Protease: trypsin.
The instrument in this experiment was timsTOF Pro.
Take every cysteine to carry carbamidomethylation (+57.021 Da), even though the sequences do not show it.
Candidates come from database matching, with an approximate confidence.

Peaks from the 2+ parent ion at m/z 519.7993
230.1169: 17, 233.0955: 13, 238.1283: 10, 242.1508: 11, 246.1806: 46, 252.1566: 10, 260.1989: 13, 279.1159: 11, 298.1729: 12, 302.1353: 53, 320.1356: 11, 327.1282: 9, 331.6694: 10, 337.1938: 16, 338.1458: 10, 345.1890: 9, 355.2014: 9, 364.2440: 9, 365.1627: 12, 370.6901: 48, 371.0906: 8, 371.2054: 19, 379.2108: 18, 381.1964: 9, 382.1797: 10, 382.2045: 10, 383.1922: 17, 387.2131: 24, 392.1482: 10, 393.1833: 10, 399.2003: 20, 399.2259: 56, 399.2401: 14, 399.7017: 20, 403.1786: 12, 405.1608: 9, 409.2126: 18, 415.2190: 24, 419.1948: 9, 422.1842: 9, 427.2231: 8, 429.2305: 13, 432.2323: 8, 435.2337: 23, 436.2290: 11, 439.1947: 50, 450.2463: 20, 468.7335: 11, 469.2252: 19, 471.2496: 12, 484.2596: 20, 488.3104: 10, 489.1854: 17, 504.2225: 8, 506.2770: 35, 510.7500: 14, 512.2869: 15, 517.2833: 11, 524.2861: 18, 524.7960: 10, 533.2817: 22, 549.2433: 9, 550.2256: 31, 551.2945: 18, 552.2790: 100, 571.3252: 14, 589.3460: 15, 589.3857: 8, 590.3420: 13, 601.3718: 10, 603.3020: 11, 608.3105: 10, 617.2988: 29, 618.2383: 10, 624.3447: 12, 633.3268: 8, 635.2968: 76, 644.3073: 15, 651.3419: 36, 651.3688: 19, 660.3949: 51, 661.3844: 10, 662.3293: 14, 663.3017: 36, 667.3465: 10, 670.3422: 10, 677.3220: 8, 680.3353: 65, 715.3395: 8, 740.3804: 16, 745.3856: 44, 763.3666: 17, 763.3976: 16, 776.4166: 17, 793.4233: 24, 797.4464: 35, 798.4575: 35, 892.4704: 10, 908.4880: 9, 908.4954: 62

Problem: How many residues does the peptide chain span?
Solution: Residues: 9.

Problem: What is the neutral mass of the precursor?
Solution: By the relation M = (m/z − 1.00728) × 2, M is 1037.584 Da.

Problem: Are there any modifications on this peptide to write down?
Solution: No, none.

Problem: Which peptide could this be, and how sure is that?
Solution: LQHATELVK
Probability: 99%

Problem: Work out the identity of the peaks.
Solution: y2 (246.1806); y4 (488.3104); y5 (589.3460); y6 (660.3949); y7 (797.4464); y7 2+ (399.2259); b2 (242.1508); b3 (379.2108); b4 (450.2463); b5 (551.2945); b6 (680.3353); b7 (793.4233); y8-NH3 (908.4880); b4-H2O (432.2323); b5-H2O (533.2817); b6-H2O (662.3293); b6-NH3 (663.3017); b6-H2O 2+ (331.6694); internal ATE (302.1353); internal ATEL (415.2190); internal HATE (439.1947)

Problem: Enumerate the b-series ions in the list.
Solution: b2, b3, b4, b5, b6 and b7.

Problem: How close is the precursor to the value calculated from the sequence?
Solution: With a calculated m/z of 519.8007, the error comes to -2.8 ppm.

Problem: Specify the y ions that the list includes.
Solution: y2, y4, y5, y6 and y7.

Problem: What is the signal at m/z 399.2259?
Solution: The peak at m/z 399.2259 is y7 2+: the last 7 residues (HATELVK), charge 2+.